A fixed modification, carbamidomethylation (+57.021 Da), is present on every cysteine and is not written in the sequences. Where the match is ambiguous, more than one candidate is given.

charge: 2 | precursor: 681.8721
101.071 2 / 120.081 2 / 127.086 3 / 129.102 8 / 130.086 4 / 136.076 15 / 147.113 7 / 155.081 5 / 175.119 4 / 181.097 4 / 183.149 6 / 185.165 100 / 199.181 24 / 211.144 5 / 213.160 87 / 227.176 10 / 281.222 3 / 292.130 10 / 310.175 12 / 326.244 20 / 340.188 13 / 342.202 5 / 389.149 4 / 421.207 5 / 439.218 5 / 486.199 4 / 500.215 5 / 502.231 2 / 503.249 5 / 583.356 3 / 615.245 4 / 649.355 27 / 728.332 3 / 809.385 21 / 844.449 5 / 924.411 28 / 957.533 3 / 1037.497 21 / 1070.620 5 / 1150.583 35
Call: IVLLDCPLEYK (high, 99%)
Modifications: only the fixed ones
Calculated monoisotopic mass: 1361.7265 Da
Precursor error: +2.3 ppm
Matched intensity: 89%
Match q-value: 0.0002
Observed mass: 1361.730 Da
Labelled peaks: [(129.102, "y1-H2O"), (130.086, "y1-NH3"), (136.076, "Imm-Y"), (147.113, "y1"), (183.149, "internal-PL-CO"), (185.165, "a2"), (199.181, "internal-LL-CO"), (211.144, "internal-PL"), (213.160, "b2"), (227.176, "internal-LL"), (310.175, "y2"), (326.244, "b3"), (340.188, "internal-PLE"), (342.202, "internal-LLD"), (389.149, "internal-LDC"), (421.207, "y3-H2O"), (439.218, "y3"), (486.199, "internal-LDCP"), (500.215, "internal-CPLE"), (502.231, "internal-LLDC"), (503.249, "internal-PLEY"), (649.355, "y5"), (809.385, "y6"), (924.411, "y7"), (1037.497, "y8"), (1150.583, "y9")]

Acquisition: Sample organism: Verticillium dahliae JR2. The study examines how the transcription factor Vta3 of the tomato wilt fungus Verticillium dahliae controls virulence genes and the regulator Mtf1. For proteomics, GFP-Trap pull-downs from the wild type, a free-GFP strain and a Vta3-GFP strain tested whether Mtf1 co-purifies with Vta3. Sample details: strain: JR2; material: mycelium; medium: potato dextrose medium; time: 5 days growth; extract: GFP-Trap pull-down eluate. Protease: trypsin. Run on Q Exactive HF. These are deconvoluted peaks, so an ion of higher charge, the precursor included, can appear at its 1+ m/z.